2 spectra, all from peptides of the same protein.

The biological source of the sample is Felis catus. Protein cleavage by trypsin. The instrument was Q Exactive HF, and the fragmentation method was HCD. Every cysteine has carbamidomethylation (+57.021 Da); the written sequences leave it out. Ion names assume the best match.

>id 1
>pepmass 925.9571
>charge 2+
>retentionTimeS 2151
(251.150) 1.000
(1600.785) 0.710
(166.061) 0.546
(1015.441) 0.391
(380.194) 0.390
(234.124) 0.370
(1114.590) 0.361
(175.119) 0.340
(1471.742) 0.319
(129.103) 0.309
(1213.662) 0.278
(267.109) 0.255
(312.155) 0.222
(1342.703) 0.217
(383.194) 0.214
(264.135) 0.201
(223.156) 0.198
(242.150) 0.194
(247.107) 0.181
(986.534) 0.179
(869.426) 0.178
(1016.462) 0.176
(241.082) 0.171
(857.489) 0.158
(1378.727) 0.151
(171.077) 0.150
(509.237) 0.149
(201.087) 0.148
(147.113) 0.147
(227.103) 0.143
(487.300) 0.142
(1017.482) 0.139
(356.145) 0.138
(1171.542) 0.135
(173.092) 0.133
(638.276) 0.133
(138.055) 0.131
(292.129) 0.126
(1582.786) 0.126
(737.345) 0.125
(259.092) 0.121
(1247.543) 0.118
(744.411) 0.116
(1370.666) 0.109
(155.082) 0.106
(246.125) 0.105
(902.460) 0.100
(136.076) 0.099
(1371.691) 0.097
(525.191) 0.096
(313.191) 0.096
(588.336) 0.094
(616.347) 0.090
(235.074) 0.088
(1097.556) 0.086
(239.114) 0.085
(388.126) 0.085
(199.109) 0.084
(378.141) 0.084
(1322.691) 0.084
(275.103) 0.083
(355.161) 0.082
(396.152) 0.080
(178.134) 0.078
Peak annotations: 175.119 (y(1)); 223.156 (a(2)); 239.114 (internal HE-CO); 241.082 (internal EE-H2O); 242.150 (internal LQ); 251.150 (b(2)); 259.092 (internal EE); 267.109 (internal HE); 378.141 (internal HEE-H2O); 380.194 (b(3)); 396.152 (internal HEE); 487.300 (y(4)); 509.237 (b(4)); 525.191 (internal HEEE); 616.347 (y(5)); 638.276 (b(5)); 737.345 (b(6)); 744.411 (y(6)); 857.489 (y(7)); 869.426 (y(14)++); 986.534 (y(8)); 1097.556 (y(9)-NH3); 1114.590 (y(9)); 1213.662 (y(10)); 1342.703 (y(11)); 1471.742 (y(12)); 1582.786 (y(13)-H2O); 1600.785 (y(13))
Proposed peptides: {"IHEEEVQELQEQLAR": 0.99}

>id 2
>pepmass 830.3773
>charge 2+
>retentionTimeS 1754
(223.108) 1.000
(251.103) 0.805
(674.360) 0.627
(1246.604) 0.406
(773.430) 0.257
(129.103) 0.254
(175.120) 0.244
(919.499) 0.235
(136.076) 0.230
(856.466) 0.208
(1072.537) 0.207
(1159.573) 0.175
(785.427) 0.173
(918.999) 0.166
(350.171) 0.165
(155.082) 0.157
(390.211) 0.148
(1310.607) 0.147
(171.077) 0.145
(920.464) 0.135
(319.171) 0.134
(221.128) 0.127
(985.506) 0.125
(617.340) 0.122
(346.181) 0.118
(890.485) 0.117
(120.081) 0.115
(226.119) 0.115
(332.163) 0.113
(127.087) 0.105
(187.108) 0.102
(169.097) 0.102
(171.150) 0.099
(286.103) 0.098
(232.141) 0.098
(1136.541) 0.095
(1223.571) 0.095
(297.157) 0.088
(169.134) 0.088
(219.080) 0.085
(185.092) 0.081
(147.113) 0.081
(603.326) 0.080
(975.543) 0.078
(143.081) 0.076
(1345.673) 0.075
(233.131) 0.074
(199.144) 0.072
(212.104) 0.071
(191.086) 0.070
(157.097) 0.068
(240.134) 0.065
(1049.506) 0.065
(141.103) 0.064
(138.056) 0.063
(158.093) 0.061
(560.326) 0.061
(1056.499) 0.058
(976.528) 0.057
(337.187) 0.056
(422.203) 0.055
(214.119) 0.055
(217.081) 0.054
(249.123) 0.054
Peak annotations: 129.103 (internal VG-CO); 136.076 (immonium Y); 157.097 (internal VG); 158.093 (y(1)-NH3); 169.097 (internal VS-H2O); 175.120 (y(1)); 187.108 (internal VS); 214.119 (internal VGG); 217.081 (internal SE); 223.108 (a(2)); 232.141 (y(2)); 251.103 (b(2)); 319.171 (y(3)); 332.163 (b(3)-H2O); 350.171 (b(3)); 390.211 (y(4)); 617.340 (y(7)); 674.360 (y(8)); 773.430 (y(9)); 856.466 (y(10)-CH4SO); 920.464 (y(10)); 985.506 (y(11)-CH4SO); 1049.506 (y(11)); 1072.537 (y(12)-CH4SO); 1136.541 (y(12)); 1159.573 (y(13)-CH4SO); 1223.571 (y(13)); 1246.604 (y(14)-CH4SO); 1310.607 (y(14)); 1345.673 (y(15)-CH4SO)
Proposed peptides: {"SYVSSSEM[Oxidation]VGGGLASGR": 0.99}

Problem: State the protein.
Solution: Glial fibrillary acidic protein (GFAP, A0ABI7WV05).

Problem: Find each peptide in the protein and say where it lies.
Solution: SYVSSSEMVGGGLASGR (13-29), IHEEEVQELQEQLAR (203-217).

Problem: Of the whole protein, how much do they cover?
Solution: 32 of 472 residues covered (7%).